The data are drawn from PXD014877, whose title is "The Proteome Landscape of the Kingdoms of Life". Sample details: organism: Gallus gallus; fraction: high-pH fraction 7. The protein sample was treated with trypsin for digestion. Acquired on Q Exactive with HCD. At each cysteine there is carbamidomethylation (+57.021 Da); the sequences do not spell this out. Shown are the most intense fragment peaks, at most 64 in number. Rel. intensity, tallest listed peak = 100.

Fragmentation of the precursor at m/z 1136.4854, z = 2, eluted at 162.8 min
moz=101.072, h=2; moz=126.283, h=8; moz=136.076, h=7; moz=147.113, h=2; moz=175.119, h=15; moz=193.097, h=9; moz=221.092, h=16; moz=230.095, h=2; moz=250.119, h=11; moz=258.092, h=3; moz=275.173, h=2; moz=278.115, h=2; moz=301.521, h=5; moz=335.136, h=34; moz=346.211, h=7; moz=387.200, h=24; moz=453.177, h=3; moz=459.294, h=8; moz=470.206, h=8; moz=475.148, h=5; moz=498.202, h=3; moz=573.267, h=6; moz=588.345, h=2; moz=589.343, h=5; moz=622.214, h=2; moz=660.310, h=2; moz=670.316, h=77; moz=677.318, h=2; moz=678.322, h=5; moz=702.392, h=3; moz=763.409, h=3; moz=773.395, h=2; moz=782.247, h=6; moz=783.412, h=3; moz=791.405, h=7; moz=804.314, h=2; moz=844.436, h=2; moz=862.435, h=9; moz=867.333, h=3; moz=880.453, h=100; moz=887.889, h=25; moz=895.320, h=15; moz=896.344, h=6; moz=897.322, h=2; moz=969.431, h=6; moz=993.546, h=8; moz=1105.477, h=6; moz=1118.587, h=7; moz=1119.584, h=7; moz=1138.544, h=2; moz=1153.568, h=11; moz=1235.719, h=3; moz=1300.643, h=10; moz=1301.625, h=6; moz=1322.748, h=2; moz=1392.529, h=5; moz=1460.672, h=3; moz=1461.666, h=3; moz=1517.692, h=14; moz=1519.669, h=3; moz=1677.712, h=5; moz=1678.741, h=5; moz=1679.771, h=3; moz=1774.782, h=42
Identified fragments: 136.076 -> immonium Y | 175.119 -> y1+ | 193.097 -> a2+ | 221.092 -> b2+ | 230.095 -> internal-PC-CO | 250.119 -> internal-YN-CO | 258.092 -> internal-PC | 278.115 -> internal-YN | 335.136 -> b3+ | 387.200 -> y3+ | 470.206 -> a4+ | 498.202 -> b4+ | 573.267 -> y5+ | 622.214 -> internal-PCGCF | 670.316 -> y6+ | 782.247 -> internal-PCGCFC | 783.412 -> y7+ | 862.435 -> y8-H2O+ | 880.453 -> y8+ | 887.889 -> y15++ | 969.431 -> y16++ | 993.546 -> y9+ | 1153.568 -> y10+ | 1300.643 -> y11+ | 1392.529 -> b11+ | 1460.672 -> y12+ | 1461.666 -> y12+ isotope | 1517.692 -> y13+ | 1677.712 -> y14+ | 1774.782 -> y15+
Putative IDs:
* GYNYPCGCFCIPLPGEPDR	confident
Modifications: only the fixed ones
Chemical formula: C99H142N26O30S3
Calculated mass: 2270.9547 Da
Error: +0.7 ppm
Backbone bonds with an ion: 15 of 18
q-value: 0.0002
Protein: StAR related lipid transfer domain containing 5 (STARD5, F1NPH6)
Protein positions: 148-166
Taxon: Gallus gallus